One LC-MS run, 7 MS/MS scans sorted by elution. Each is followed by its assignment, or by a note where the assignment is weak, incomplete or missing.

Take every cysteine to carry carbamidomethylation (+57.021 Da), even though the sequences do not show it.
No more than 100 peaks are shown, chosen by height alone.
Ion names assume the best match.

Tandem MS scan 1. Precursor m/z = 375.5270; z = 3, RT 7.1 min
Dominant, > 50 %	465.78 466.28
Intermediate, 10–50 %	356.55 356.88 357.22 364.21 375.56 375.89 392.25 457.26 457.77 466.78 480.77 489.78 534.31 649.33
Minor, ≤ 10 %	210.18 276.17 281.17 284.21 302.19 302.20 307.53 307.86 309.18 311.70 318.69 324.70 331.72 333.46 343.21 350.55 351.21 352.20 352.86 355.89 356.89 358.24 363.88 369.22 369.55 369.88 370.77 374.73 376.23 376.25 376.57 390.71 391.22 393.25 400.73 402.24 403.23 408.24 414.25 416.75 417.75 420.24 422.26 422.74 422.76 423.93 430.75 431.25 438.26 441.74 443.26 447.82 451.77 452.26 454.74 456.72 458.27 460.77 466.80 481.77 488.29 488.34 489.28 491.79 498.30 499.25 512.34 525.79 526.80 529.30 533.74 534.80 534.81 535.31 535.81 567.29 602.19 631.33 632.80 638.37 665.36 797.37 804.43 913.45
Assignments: 465.78 = y7++; 356.55 = y8+++; 534.31 = y8++; 430.75 = b7++; 402.24 = y3; 567.29 = b5
Rank 1: GHSERRHVF
Estimated probability: 95%
Explained intensity: 19% | Bond coverage: 5 of 8 | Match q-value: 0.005

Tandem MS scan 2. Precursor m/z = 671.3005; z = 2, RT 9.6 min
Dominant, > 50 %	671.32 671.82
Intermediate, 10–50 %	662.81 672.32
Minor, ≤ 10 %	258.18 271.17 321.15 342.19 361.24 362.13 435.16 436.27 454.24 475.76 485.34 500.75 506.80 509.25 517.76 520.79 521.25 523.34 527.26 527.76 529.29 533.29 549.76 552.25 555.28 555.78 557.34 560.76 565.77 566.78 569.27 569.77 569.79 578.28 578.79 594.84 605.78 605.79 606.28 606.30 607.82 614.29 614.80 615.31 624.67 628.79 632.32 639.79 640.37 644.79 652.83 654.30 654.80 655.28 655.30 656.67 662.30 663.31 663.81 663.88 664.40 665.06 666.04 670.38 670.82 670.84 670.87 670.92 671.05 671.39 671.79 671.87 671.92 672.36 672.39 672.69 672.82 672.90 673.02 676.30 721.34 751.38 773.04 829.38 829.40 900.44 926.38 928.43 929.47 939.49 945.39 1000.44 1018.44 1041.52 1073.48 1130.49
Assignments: 614.29 = y6; 569.27 = b12++; 555.28 = b6-NH3; 1130.49 = y11; 565.77 = y11++; 662.30 = precursor-H2O++; 342.19 = y2; 1000.44 = b11; 557.34 = y5; 926.38 = b10-NH3; 1073.48 = y10
Rank 1: NPGSSERGSAGHW
Estimated probability: 90%
Explained intensity: 7% | Bond coverage: 6 of 12 | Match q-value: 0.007

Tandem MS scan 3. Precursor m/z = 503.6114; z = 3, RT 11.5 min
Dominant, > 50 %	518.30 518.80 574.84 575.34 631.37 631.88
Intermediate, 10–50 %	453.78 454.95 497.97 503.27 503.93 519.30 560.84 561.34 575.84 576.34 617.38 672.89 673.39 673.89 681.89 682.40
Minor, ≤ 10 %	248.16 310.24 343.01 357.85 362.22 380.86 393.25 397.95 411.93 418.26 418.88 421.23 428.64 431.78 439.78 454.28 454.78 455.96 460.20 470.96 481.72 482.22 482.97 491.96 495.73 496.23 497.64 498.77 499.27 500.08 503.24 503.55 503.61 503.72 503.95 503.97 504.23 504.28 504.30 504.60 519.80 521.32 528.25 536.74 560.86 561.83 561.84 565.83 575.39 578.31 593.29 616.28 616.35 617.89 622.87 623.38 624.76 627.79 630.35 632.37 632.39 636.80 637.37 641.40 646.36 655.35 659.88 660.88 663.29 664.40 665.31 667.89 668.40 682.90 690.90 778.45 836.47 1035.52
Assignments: 518.80 = b9++; 575.34 = b10++; 561.34 = y10++; 454.95 = b8++; 453.78 = y8++
Rank 1: QKMQSPHAKLEVL
Estimated probability: 90%
Explained intensity: 16% | Bond coverage: 5 of 12 | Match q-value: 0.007

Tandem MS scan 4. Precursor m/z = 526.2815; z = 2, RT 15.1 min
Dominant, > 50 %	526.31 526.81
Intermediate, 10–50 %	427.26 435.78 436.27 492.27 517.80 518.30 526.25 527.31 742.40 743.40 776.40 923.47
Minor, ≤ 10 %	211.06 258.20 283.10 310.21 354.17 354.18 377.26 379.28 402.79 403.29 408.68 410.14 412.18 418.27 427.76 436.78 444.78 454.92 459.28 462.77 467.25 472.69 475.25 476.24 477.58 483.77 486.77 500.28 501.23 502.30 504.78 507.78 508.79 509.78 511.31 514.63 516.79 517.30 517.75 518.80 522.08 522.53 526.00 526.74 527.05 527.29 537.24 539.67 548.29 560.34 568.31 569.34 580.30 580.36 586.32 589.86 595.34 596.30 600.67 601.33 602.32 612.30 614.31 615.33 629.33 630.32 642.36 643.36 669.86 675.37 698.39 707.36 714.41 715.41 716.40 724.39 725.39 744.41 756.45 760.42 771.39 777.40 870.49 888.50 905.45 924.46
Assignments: 742.40 = b6; 435.78 = b7++; 923.47 = y7; 776.40 = y6; 492.27 = b4; 743.40 = b6 isotope; 310.21 = y2; 629.33 = b5; 560.34 = y4; 924.46 = y7 isotope; 725.39 = b6-NH3; 777.40 = y6 isotope; 612.30 = b5-NH3; 714.41 = a6; 517.30 = precursor-H2O++; 675.37 = y5; 724.39 = b6-H2O; 905.45 = y7-H2O; 258.20 = b2-H2O; 630.32 = b5 isotope; 601.33 = a5; 870.49 = b7; 475.25 = b4-NH3; 377.26 = b3
Rank 1: KFTDHLKY
Estimated probability: 99%
Explained intensity: 32% | Bond coverage: 7 of 7 | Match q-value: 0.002

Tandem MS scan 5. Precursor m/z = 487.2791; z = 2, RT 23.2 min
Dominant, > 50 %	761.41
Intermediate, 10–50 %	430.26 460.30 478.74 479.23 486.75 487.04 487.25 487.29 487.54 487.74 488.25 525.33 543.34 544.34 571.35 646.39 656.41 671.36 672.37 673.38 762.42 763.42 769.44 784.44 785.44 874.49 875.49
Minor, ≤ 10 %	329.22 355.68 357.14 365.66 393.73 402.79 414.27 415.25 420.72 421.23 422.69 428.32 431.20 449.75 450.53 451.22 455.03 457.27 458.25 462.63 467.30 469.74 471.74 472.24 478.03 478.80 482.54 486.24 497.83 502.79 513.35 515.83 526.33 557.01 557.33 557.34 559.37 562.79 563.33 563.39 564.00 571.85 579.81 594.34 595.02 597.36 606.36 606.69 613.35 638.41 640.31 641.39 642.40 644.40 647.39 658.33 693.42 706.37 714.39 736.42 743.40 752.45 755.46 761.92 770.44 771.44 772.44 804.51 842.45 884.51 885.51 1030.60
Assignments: nothing assigned
Rank 1: no confident match

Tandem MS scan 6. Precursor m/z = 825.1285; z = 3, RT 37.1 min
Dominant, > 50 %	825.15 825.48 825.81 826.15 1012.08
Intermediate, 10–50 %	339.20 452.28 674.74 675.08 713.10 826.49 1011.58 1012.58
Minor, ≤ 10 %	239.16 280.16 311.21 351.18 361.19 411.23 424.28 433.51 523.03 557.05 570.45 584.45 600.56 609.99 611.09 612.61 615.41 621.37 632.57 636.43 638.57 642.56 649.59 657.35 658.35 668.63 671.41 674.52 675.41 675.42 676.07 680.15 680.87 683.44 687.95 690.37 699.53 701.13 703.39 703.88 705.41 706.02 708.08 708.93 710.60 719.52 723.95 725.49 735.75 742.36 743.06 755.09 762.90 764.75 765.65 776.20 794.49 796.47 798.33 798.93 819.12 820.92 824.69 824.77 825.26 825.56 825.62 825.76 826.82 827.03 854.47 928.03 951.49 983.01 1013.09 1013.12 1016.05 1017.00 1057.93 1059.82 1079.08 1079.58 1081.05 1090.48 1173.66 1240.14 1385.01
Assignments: nothing assigned
Rank 1: no confident match

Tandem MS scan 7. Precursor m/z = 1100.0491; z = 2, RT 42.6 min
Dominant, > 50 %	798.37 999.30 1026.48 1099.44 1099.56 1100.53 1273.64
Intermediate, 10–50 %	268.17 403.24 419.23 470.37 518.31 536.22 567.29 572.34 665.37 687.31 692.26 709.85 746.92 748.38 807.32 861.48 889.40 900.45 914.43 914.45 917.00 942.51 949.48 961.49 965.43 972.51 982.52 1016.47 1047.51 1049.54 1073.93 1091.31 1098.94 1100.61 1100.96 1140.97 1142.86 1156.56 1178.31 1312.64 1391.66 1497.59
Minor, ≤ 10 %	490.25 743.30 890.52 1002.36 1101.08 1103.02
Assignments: nothing assigned
Rank 1: no confident match

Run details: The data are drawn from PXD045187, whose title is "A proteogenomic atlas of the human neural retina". Organism: Homo sapiens. Proteogenomic atlas of the healthy human neural retina, combining long-read RNA sequencing, whole-genome sequencing and shotgun proteomics to find novel transcript and protein isoforms. Neural retina from three donors without visual impairment was digested with several proteases to maximise coverage and searched against a custom database of predicted novel open reading frames. Retina homogenised, reduced/alkylated, in-solution digestion with trypsin, chymotrypsin or LysC+AspN; Evosep One C18 (30 samples/day), timsTOF Pro 2, positive mode dda-PASEF. Sample details: material: neural retina; clinical group: healthy (no visual impairment). Proteins were proteolysed with chymotrypsin. Note that the instrument was timsTOF Pro 2. The fragment scans are low resolution (about ±0.5 m/z).